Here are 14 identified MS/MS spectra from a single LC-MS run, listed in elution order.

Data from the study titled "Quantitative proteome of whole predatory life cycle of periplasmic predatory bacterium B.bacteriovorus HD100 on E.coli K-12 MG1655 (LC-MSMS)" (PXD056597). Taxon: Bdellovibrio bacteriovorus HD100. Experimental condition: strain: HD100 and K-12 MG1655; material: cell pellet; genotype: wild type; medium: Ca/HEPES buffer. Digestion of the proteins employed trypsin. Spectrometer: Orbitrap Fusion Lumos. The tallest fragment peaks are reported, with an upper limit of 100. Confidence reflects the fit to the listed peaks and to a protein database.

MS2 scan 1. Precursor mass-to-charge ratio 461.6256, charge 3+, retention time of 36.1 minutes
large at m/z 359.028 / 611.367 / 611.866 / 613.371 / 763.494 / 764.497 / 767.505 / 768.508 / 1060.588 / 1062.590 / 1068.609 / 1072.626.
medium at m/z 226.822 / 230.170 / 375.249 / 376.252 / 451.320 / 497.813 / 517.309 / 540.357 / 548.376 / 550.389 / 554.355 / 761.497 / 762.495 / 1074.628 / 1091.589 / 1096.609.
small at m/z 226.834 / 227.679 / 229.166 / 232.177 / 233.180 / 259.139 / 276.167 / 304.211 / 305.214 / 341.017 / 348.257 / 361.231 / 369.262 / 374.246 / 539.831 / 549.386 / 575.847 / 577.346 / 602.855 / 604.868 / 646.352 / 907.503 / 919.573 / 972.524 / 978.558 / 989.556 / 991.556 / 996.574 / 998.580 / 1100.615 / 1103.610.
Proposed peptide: [TMTpro]-K[TMTpro]EAGLTR 0.90
Modified residues: a TMTpro tag on the N-terminus and a TMTpro tag on K1
Molecular formula: C48[13C]14H109N13[15N]4O17
Matched intensity: 7%
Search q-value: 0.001
Protein: Aminomethyltransferase (gcvT, Q6MQ03)
Observed mass: 1381.855 Da
Order not fixed by the main ion series: A3-G4, T6-R7
Fragment annotation:
276.167 y2
517.309 y5
646.352 y6
369.262 b1++
497.813 b4++
554.355 b5++
259.139 y2-NH3
305.214 intact tag

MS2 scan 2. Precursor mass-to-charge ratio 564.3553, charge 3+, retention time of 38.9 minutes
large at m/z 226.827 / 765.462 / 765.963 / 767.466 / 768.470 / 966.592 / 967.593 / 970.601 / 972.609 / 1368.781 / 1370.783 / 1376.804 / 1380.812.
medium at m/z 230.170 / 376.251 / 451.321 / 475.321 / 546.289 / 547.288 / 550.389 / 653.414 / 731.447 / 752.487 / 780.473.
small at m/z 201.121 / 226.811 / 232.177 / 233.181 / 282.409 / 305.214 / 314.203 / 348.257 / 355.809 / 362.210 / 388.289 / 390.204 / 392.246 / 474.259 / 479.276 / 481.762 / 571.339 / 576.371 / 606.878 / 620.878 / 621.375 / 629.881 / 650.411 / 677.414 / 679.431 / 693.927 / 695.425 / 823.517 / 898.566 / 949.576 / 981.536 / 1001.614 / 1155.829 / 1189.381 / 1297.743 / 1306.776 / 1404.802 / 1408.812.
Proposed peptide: [TMTpro]-SSK[TMTpro]TEVK[TMTpro] 0.90
Modified residues: a TMTpro tag on the N-terminus, a TMTpro tag on K3 and a TMTpro tag on K7
Molecular formula: C56[13C]21H134N12[15N]6O22
Matched intensity: 9%
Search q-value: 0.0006
Protein: Large ribosomal subunit protein uL23 (rplW, Q6MJ16)
Observed mass: 1690.044 Da
Order not fixed by the main ion series: none
Fragment annotation:
451.321 y1
550.389 y2
679.431 y3
780.473 y4
650.411 y6++
392.246 b1
479.276 b2
571.339 b5++
620.878 b6++
305.214 intact tag
621.375 b6++ iso1

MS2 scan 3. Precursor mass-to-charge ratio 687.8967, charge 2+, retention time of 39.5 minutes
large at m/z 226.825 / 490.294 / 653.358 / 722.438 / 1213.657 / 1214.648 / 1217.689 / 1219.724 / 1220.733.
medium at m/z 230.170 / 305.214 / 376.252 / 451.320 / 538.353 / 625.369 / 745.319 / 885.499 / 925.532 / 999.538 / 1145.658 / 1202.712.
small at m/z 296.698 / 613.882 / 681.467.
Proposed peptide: [TMTpro]-ANYPSSK[TMTpro] 0.99
Modified residues: a TMTpro tag on the N-terminus and a TMTpro tag on K7
Molecular formula: C49[13C]14H101N11[15N]4O18
Matched intensity: 39%
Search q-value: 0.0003
Protein: Two-component response regulator (Bd2402, Q6MKI8)
Observed mass: 1373.779 Da
Order not fixed by the main ion series: P4-S5
Fragment annotation:
451.320 y1
538.353 y2
722.438 y4
885.499 y5
999.538 y6
376.252 b1
490.294 b2
653.358 b3
625.369 a3
305.214 intact tag

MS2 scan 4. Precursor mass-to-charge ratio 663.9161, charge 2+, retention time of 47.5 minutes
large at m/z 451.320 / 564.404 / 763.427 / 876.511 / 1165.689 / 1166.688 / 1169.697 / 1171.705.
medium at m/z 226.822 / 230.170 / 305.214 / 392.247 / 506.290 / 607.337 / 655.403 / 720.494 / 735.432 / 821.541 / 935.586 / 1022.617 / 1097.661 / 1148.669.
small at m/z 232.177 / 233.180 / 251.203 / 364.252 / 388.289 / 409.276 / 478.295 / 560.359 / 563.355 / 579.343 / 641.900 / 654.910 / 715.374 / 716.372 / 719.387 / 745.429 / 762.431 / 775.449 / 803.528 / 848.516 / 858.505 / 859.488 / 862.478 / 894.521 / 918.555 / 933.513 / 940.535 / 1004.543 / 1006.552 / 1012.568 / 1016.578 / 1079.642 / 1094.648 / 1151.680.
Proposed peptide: [TMTpro]-SNTGVLK[TMTpro] 0.98
Modified residues: a TMTpro tag on the N-terminus and a TMTpro tag on K7
Molecular formula: C46[13C]14H105N11[15N]4O17
Matched intensity: 41%
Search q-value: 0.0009
Protein: Type 2 DNA topoisomerase 6 subunit B (top6B, Q6MJB6)
Observed mass: 1325.818 Da
Order not fixed by the main ion series: G4-V5
Fragment annotation:
451.320 y1
564.404 y2
720.494 y4
821.541 y5
935.586 y6
392.247 b1
506.290 b2
607.337 b3
763.427 b5
876.511 b6
803.528 y5-H2O
918.555 y6-NH3
858.505 b6-H2O
859.488 b6-NH3
364.252 a1
478.295 a2
579.343 a3
735.432 a5
848.516 a6
654.910 precursor-H2O++
655.403 precursor-NH3++
305.214 intact tag

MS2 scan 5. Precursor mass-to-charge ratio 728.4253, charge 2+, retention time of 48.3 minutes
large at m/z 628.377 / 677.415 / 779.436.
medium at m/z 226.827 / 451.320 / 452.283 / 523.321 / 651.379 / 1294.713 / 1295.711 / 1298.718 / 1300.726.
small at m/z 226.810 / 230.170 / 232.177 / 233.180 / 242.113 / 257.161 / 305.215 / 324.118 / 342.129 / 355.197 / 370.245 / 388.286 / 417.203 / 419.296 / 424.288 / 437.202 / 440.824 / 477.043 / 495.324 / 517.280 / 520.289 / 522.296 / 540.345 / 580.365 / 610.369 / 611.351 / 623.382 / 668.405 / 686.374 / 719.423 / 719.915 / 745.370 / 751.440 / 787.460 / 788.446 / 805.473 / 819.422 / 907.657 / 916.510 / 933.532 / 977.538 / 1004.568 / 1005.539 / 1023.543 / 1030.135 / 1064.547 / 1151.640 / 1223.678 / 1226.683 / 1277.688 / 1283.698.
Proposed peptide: [TMTpro]-FAQQPEK[TMTpro] 0.99
Modified residues: a TMTpro tag on the N-terminus and a TMTpro tag on K7
Molecular formula: C54[13C]14H108N12[15N]4O18
Matched intensity: 46%
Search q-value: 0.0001
Protein: UvrABC system protein B (uvrB, Q6MKS1)
Observed mass: 1454.836 Da
Order not fixed by the main ion series: none
Fragment annotation:
451.320 y1
580.365 y2
677.415 y3
805.473 y4
933.532 y5
1004.568 y6
452.283 b1
523.321 b2
651.379 b3
779.436 b4
1005.539 b6
787.460 y4-H2O
788.446 y4-NH3
916.510 y5-NH3
424.288 a1
495.324 a2
623.382 a3
751.440 a4
977.538 a6
719.423 precursor-H2O++
719.915 precursor-NH3++
305.215 intact tag

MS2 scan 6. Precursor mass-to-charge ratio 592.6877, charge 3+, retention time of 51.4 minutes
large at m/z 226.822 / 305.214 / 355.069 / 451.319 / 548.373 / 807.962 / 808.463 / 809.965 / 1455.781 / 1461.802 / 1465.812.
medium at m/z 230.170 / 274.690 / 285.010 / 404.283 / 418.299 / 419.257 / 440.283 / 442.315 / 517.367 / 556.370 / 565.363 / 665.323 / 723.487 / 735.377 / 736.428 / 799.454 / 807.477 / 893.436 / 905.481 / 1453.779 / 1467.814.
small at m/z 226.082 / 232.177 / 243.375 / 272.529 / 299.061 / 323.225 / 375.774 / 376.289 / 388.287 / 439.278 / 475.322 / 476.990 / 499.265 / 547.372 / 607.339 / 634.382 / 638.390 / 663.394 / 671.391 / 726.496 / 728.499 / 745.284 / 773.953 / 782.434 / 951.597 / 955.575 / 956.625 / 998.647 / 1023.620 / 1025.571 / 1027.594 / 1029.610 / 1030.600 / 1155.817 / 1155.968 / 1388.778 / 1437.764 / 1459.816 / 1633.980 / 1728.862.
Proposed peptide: [TMTpro]-NMDLDK[TMTpro]K[TMTpro] 0.90
Modified residues: a TMTpro tag on the N-terminus, a TMTpro tag on K6 and a TMTpro tag on K7
Molecular formula: C59[13C]21H137N13[15N]6O22S
Matched intensity: 13%
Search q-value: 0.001
Protein: ABC-type Manganese and zinc uptake system, ATPase component (Bd3372, Q6MI08)
Observed mass: 1775.041 Da
Order not fixed by the main ion series: M2-D3
Fragment annotation:
451.319 y1
442.315 y2++
998.647 y3
556.370 y4++
419.257 b1
665.323 b3
893.436 b5
305.214 intact tag

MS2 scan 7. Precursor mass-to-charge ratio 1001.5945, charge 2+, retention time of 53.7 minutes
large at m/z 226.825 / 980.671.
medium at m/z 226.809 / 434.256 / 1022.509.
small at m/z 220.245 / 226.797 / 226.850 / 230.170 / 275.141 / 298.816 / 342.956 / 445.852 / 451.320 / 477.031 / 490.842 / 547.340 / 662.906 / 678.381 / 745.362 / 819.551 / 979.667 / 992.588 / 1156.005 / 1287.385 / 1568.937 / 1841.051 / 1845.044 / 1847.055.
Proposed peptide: [TMTpro]-EIMGATDPK[TMTpro]K[TMTpro] 0.99
Modified residues: a TMTpro tag on the N-terminus, a TMTpro tag on K9 and a TMTpro tag on K10
Molecular formula: C70[13C]21H155N15[15N]6O25S
Matched intensity: 34%
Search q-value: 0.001
Protein: Nucleoside diphosphate kinase (ndk, Q6MGU4)
Observed mass: 2001.174 Da
Order not fixed by the main ion series: G4-D7, P8-K9
Fragment annotation:
451.320 y1
980.671 y3
662.906 y7++
1568.937 y9
434.256 b1
547.340 b2
678.381 b3
1022.509 b7
992.588 precursor-H2O++

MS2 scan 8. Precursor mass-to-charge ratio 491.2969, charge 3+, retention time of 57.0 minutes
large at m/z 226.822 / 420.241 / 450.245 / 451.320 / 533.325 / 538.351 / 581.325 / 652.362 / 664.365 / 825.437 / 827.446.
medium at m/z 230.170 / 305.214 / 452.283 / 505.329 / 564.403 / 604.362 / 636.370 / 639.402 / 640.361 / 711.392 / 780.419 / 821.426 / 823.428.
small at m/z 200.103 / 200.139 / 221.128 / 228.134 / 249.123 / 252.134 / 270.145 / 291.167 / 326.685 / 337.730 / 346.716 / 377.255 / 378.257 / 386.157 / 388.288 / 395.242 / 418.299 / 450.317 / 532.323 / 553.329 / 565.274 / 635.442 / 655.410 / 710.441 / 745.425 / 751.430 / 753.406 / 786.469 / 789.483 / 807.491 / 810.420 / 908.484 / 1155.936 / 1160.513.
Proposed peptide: [TMTpro]-FEAQQIK[TMTpro] 0.99
Modified residues: a TMTpro tag on the N-terminus and a TMTpro tag on K7
Molecular formula: C55[13C]14H112N12[15N]4O18
Matched intensity: 28%
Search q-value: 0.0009
Protein: Uncharacterized protein (Bd3345, Q6MI31)
Observed mass: 1470.869 Da
Order not fixed by the main ion series: none
Fragment annotation:
451.320 y1
564.403 y2
452.283 b1
581.325 b2
652.362 b3
780.419 b4
908.484 b5
553.329 a2
305.214 intact tag
Another precursor seems to contribute: [TMTpro]-DLMPATSK[TMTpro] [z=3] - b2 533.325, y2 538.351, y3 639.402, b3 664.365, y4 710.441, y5 807.491

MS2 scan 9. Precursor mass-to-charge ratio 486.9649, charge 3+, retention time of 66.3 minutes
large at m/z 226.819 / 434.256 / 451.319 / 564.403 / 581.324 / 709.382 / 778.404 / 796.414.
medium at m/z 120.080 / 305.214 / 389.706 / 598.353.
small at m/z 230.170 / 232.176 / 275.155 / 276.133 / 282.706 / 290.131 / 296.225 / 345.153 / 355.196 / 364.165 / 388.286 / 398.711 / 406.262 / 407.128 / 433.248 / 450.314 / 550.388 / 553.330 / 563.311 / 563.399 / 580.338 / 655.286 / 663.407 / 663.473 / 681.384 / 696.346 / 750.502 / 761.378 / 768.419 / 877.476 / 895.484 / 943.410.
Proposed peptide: [TMTpro]-EFQSVLK[TMTpro] 0.99
Modified residues: a TMTpro tag on the N-terminus and a TMTpro tag on K7
Molecular formula: C55[13C]14H113N11[15N]4O18
Matched intensity: 78%
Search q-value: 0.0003
Protein: Aspartate ammonia-lyase (aspA, Q6MJC4)
Observed mass: 1457.873 Da
Order not fixed by the main ion series: none
Fragment annotation:
451.319 y1
564.403 y2
282.706 y2++
663.473 y3
750.502 y4
434.256 b1
581.324 b2
709.382 b3
796.414 b4
895.484 b5
563.311 b2-H2O
778.404 b4-H2O
877.476 b5-H2O
406.262 a1
553.330 a2
681.384 a3
768.419 a4
276.133 int FQ
120.080 imm(F)
305.214 intact tag

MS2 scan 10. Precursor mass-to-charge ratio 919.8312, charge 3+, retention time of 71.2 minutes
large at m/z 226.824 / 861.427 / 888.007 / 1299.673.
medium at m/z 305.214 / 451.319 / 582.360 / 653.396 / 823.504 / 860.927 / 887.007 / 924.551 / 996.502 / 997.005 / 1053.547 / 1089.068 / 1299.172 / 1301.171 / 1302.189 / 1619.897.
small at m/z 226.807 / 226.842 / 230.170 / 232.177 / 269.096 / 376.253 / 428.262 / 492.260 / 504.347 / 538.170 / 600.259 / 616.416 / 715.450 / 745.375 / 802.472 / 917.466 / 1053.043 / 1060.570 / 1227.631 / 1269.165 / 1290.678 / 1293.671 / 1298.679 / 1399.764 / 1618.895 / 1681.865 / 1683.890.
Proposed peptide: [TMTpro]-TSIGRPAPSSSMEDITGIAMK[TMTpro] 0.90
Modified residues: a TMTpro tag on the N-terminus and a TMTpro tag on K21
Molecular formula: C105[13C]14H203N27[15N]4O38S2
Matched intensity: 29%
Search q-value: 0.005
Protein: Pkn protein (pkn, Q6MIK7)
Observed mass: 2756.472 Da
Order not fixed by the main ion series: T1-D14
Fragment annotation:
451.319 y1
582.360 y2
653.396 y3
823.504 y5
924.551 y6
860.927 b14++
917.466 b15++
996.502 b17++
1053.043 b18++
802.472 b5-NH3
305.214 intact tag
861.427 b14++ iso1
997.005 b17++ iso1

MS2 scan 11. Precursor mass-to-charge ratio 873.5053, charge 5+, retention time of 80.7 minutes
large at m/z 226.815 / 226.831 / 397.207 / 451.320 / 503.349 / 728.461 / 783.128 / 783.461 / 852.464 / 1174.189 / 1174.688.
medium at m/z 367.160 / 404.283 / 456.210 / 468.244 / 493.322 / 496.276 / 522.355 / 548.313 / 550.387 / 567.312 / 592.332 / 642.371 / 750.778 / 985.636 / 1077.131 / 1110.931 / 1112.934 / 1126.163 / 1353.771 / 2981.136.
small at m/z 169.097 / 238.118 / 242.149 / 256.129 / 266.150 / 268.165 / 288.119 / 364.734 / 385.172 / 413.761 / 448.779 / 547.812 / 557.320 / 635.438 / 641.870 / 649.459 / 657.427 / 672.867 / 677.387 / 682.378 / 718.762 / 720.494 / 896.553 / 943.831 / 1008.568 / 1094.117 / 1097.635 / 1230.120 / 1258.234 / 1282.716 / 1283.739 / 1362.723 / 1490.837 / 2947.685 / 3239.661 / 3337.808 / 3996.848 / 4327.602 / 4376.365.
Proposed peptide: [TMTpro]-VVPGAPASEAVAPVAEVPAPPPPK[TMTpro]PEPSMPPAAVVK[TMTpro] 0.90
Modified residues: a TMTpro tag on the N-terminus, a TMTpro tag on K24 and a TMTpro tag on K36
Molecular formula: C183[13C]21H331N41[15N]6O54S
Matched intensity: 59%
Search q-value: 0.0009
Protein: Hypothetical abductin-like protein (Bd0834, Q6MPL5)
Observed mass: 4362.490 Da
Order not fixed by the main ion series: P3-G4, P6-A7, S8-A12, P13-V17, P18-A19, P22-M29, P30-A32
Fragment annotation:
451.320 y1
550.387 y2
649.459 y3
720.494 y4
985.636 y7
493.322 y7++
1077.131 y15++
750.778 y16+++
1174.189 y17++
783.128 y17+++
1258.234 y19++
404.283 b1
503.349 b2
657.427 b4
728.461 b5
896.553 b7
1353.771 b12
1283.739 y10-NH3
642.371 y10-NH3++
238.118 int PAS-H2O
242.149 int AVA
256.129 int PAS
266.150 int PAP
268.165 int VAP
288.119 int ASE
385.172 int PASE
397.207 int PVAE
456.210 int PASEA
496.276 int PVAEV
783.461 y17+++ iso1
1174.688 y17++ iso1

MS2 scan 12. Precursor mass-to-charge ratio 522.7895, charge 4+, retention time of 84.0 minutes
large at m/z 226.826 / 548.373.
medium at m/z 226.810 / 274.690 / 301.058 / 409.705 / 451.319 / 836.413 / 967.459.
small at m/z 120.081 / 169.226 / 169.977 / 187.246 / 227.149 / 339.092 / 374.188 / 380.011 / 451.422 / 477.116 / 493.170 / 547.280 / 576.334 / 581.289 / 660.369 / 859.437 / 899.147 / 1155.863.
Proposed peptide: [TMTpro]-EM[Oxidation]PSAMFVVDLPK[TMTpro] 0.90
Modified residues: a TMTpro tag on the N-terminus, oxidation on M2 and a TMTpro tag on K13
Molecular formula: C82[13C]14H156N16[15N]4O26S2
Matched intensity: 30%
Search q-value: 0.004
Protein: Small ribosomal subunit protein uS2 (rpsB, Q6MGY6)
Observed mass: 2087.129 Da
Order not fixed by the main ion series: E1-M2, P3-A5, F7-L11
Fragment annotation:
451.319 y1
548.373 y2
274.690 y2++
581.289 b2
836.413 b5
967.459 b6
120.081 imm(F)

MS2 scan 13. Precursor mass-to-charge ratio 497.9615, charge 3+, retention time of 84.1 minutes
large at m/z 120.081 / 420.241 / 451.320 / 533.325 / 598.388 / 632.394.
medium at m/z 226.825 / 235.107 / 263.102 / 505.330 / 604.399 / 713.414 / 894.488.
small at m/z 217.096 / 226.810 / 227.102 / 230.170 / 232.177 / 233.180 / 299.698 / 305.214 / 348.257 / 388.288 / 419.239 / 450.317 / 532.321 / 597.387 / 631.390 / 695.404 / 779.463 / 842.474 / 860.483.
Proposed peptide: [TMTpro]-DLVFDFK[TMTpro] 0.99
Modified residues: a TMTpro tag on the N-terminus and a TMTpro tag on K7
Molecular formula: C59[13C]14H112N10[15N]4O18
Matched intensity: 91%
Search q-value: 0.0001
Protein: Acetyl-CoA acyltransferase (Bd2070, Q6MLE2)
Observed mass: 1490.863 Da
Order not fixed by the main ion series: none
Fragment annotation:
451.320 y1
598.388 y2
299.698 y2++
713.414 y3
860.483 y4
420.241 b1
533.325 b2
632.394 b3
779.463 b4
894.488 b5
695.404 y3-H2O
842.474 y4-H2O
505.330 a2
604.399 a3
235.107 int FD-CO
263.102 int FD
120.081 imm(F)
305.214 intact tag

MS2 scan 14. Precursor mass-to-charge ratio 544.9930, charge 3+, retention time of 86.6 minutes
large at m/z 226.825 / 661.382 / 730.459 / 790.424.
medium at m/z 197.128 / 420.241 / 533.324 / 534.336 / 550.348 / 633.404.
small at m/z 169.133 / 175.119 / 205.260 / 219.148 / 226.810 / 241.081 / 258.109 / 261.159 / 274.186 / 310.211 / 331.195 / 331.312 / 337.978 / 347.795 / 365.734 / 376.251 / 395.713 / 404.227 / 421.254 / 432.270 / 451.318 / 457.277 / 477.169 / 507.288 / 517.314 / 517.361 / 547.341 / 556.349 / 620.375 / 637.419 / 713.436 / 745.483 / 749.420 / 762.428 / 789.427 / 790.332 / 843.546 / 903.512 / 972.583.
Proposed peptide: [TMTpro]-DLQEIPVIFVR 0.99
Modified residues: a TMTpro tag on the N-terminus
Molecular formula: C70[13C]7H126N16[15N]2O20
Matched intensity: 76%
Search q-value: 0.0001
Protein: Putative periplasmic protein YcbB (ycbB, Q6MNQ8)
Observed mass: 1631.957 Da
Order not fixed by the main ion series: none
Fragment annotation:
175.119 y1
274.186 y2
421.254 y3
534.336 y4
633.404 y5
730.459 y6
365.734 y6++
843.546 y7
972.583 y8
420.241 b1
533.324 b2
661.382 b3
790.424 b4
903.512 b5
404.227 y3-NH3
517.314 y4-NH3
713.436 y6-NH3
762.428 a4
169.133 int PV-CO
197.128 int PV
258.109 int QE
261.159 int IF
310.211 int IPV
457.277 int PVIF
556.349 int PVIFV